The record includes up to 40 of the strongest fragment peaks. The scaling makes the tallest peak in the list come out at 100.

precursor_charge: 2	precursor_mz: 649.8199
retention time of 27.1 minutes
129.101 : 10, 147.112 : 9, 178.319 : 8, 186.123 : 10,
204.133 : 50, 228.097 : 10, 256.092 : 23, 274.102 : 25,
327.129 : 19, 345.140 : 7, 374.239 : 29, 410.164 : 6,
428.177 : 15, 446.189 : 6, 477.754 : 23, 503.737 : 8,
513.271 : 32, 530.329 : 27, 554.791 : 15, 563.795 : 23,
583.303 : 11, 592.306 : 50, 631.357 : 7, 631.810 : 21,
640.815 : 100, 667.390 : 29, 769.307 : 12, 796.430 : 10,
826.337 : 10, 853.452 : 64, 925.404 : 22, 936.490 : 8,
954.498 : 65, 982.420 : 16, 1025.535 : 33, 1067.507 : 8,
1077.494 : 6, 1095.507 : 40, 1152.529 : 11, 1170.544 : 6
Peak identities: y1+ 147.112, y2+ 204.133, y4+ 374.239, y6+ 530.329, y7+ 667.390, y8+ 796.430, y9+ 853.452, y10+ 954.498, y10++ 477.754, y11+ 1025.535, y11++ 513.271, y12++ 563.795, y13++ 592.306, b3+ 274.102, b4+ 345.140, b5+ 446.189, b8+ 769.307, b9+ 826.337, b10+ 925.404, b11+ 982.420, b12+ 1095.507, b13+ 1152.529, y1-H2O+ 129.101, y2-H2O+ 186.123, y10-H2O+ 936.490, y12-H2O++ 554.791, y13-H2O++ 583.303, b3-H2O+ 256.092, b4-H2O+ 327.129, b5-H2O+ 428.177, b12-H2O+ 1077.494, a12+ 1067.507, precursor-H2O++ 640.815
Peptide: DGTATGEHGVGIGK
Confidence: confident, 99%
Modifications: none; Elemental formula: C53H87N17O21; Precursor mass error: -0.8 ppm; Backbone bonds with an ion: 13 of 13; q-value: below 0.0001; Termini: one end was not made by the enzyme

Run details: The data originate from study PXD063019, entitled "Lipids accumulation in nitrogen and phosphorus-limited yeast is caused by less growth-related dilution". Species listed for the study: Yarrowia lipolytica and Rhodotorula toruloides. Conditions of this sample: strain: IFO0880; material: cells; method: label-free data-dependent acquisition, Orbitrap Fusion Lumos. Proteins were digested with trypsin. Fragmentation used: HCD.